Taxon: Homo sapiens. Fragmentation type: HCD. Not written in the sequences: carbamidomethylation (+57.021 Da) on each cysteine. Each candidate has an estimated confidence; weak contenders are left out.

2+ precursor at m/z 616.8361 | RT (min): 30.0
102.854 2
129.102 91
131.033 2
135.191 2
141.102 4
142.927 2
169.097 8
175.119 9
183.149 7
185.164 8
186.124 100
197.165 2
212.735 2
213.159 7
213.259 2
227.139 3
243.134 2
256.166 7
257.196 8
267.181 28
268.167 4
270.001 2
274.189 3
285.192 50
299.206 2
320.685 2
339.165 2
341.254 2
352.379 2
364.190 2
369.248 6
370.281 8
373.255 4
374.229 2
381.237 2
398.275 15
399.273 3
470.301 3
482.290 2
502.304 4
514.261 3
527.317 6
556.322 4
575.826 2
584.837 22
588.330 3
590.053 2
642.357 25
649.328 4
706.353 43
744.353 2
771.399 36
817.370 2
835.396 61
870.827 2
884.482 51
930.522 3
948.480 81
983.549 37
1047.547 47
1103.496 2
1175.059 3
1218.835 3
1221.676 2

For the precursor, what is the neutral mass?
It is 1231.658 Da, since (m/z − 1.00728) × 2 gives that value.

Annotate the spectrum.
m/z 175.119: y1
m/z 274.189: y2
m/z 373.255: y3
m/z 649.328: y5
m/z 706.353: y6
m/z 835.396: y7
m/z 948.480: y8
m/z 1047.547: y9
m/z 588.330: y10^2
m/z 186.124: b2
m/z 285.192: b3
m/z 398.275: b4
m/z 527.317: b5
m/z 642.357: y6-64
m/z 771.399: y7-64
m/z 884.482: y8-64
m/z 983.549: y9-64
m/z 556.322: y10-64^2
m/z 169.097: b2-17
m/z 267.181: b3-18
m/z 268.167: b3-17
m/z 257.196: a3
m/z 370.281: a4
m/z 584.837: prec-64^2
m/z 185.164: internal-VL-28
m/z 213.159: internal-VL
m/z 243.134: internal-LE
m/z 341.254: internal-KVL

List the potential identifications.
GKVLEGM[Oxidation]EVVR
Confidence: almost certain

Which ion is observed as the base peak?
What appears at m/z 186.124 is b2, namely the first 2 residues (GK), charge 1+.

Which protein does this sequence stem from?
Peptidyl-prolyl cis-trans isomerase B (PPIB, P23284), residues 170 to 180.

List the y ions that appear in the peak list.
y1, y2, y3, y5, y6, y7, y8, y9 and y10.